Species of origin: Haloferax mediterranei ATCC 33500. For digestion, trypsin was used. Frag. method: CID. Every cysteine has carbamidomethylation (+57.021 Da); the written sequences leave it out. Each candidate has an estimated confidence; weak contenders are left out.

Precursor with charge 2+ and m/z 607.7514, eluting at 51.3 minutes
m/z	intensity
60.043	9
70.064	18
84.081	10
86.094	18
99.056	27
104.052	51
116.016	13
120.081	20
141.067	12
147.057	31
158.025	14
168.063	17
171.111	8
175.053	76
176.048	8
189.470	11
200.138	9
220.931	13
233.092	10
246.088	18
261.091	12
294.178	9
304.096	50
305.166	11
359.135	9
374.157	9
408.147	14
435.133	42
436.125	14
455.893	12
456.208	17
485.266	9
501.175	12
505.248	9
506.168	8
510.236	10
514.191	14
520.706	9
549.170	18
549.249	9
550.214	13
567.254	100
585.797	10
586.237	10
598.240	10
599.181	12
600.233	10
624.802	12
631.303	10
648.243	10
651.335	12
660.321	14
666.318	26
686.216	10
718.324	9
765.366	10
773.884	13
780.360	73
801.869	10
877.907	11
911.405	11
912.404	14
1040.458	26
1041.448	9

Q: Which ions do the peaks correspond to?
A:
y4: 510.236
y5: 567.254
y6: 666.318
y7: 780.360
y8: 911.405
y8++: 456.208
y9: 1040.458
b1: 175.053
b2: 304.096
b3: 435.133
b4: 549.170
b5: 648.243
y5-H2O: 549.249
a1: 147.057
int. EM: 261.091
immonium M: 104.052

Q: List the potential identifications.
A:
  [+43.0058]-MEMNVGGYDR	0.90